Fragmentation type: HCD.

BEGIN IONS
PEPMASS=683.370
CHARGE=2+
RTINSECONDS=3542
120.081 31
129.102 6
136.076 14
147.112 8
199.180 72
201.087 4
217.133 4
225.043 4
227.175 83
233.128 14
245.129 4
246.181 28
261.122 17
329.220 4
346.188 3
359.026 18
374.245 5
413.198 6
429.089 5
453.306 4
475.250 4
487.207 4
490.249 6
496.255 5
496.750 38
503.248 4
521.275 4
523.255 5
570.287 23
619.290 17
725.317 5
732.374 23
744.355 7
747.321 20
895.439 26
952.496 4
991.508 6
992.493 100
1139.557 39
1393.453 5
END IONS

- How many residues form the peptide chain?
  Length: 11 residues.

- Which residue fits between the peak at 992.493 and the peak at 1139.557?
  Gap: 147.064 | Match: phenylalanine (F) | Residue mass: 147.068

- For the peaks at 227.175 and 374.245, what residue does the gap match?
  Observed 147.070, residue mass 147.068, matched to phenylalanine (F).

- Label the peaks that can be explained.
  * 147.11 = y1
* 246.18 = y2
* 490.25 = y4
* 619.29 = y5
* 732.37 = y6
* 895.44 = y7
* 992.49 = y8
* 496.75 = y8²⁺
* 1139.56 = y9
* 570.29 = y9²⁺
* 227.18 = b2
* 374.25 = b3
* 129.10 = y1-H2O
* 199.18 = a2
* 217.13 = internal-FP-CO
* 233.13 = internal-PY-CO
* 245.13 = internal-FP
* 261.12 = internal-PY
* 503.25 = internal-PYIE
* 521.28 = internal-LFPY
* 747.32 = internal-PYIEEN(+0.98)
* 120.08 = F immonium
* 136.08 = Y immonium

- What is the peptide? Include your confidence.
    ILFPYIEEN(+0.98)VK	99%